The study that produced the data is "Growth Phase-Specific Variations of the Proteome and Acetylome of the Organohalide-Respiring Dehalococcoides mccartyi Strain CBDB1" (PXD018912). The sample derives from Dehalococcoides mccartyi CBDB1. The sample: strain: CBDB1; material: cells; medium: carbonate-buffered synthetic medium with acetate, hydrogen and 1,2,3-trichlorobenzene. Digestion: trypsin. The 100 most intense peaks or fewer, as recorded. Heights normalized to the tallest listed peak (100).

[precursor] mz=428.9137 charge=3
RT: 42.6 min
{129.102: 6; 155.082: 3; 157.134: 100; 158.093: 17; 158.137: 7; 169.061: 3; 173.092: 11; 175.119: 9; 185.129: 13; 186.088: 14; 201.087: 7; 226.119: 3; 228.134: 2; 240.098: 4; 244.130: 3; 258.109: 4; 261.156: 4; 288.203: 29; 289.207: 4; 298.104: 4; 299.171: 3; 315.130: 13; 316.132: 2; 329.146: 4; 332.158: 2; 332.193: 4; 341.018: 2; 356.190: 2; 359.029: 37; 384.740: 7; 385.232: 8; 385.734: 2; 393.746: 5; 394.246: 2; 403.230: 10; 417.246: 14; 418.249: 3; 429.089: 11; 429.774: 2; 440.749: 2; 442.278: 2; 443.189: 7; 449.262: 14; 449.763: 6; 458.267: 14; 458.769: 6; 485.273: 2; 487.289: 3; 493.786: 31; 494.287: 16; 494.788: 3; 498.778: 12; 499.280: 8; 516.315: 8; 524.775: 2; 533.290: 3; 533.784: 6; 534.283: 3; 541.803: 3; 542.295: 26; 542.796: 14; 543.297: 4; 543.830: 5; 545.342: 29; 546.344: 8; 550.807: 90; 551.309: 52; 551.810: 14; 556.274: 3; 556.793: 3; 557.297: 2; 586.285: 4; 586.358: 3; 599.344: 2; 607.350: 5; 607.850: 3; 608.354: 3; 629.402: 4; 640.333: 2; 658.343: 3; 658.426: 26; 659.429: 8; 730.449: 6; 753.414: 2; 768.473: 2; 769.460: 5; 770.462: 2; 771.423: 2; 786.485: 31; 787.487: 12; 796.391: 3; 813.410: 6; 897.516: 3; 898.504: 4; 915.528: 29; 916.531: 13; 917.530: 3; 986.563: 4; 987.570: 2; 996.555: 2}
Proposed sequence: AINAEQIKELR, 99%
Modified residues: none; Molecular formula: C55H97N17O18; Monoisotopic mass: 1283.7197 Da; Share of listed intensity explained: 80%; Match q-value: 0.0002; Protein match: Elongation factor Ts (tsf, A0A916NYI1); Location: 2-12; Species: Dehalococcoides mccartyi; Measured neutral mass: 1283.719 Da
Labelled peaks: 175.119: y1+, 288.203: y2+, 417.246: y3+, 545.342: y4+, 658.426: y5+, 786.485: y6+, 393.746: y6++, 915.528: y7+, 458.267: y7++, 986.563: y8+, 493.786: y8++, 550.807: y9++, 607.350: y10++, 185.129: b2+, 299.171: b3+, 158.093: y1-NH3+, 768.473: y6-H2O+, 769.460: y6-NH3+, 384.740: y6-H2O++, 385.232: y6-NH3++, 897.516: y7-H2O+, 898.504: y7-NH3+, 449.262: y7-H2O++, 485.273: y8-NH3++, 541.803: y9-H2O++, 542.295: y9-NH3++, 157.134: a2+, 173.092: internal AE-CO, 186.088: internal NA, 201.087: internal AE, 228.134: internal IN, 240.098: internal EQ-H2O, 258.109: internal EQ, 315.130: internal NAE, 329.146: internal AEQ, 443.189: internal NAEQ, 158.137: a2+ iso1, 289.207: y2+ iso1, 316.132: internal NAE iso1, 385.734: y6-NH3++ iso1, 394.246: y6++ iso1, 418.249: y3+ iso1, 449.763: y7-H2O++ iso1, 458.769: y7++ iso1, 494.287: y8++ iso1, 494.788: y8++ iso2, 542.796: y9-NH3++ iso1, 543.297: y9-NH3++ iso2, 546.344: y4+ iso1, 551.309: y9++ iso1, 551.810: y9++ iso2, 607.850: y10++ iso1, 608.354: y10++ iso2, 659.429: y5+ iso1, 770.462: y6-NH3+ iso1, 787.487: y6+ iso1, 916.531: y7+ iso1, 917.530: y7+ iso2, 987.570: y8+ iso1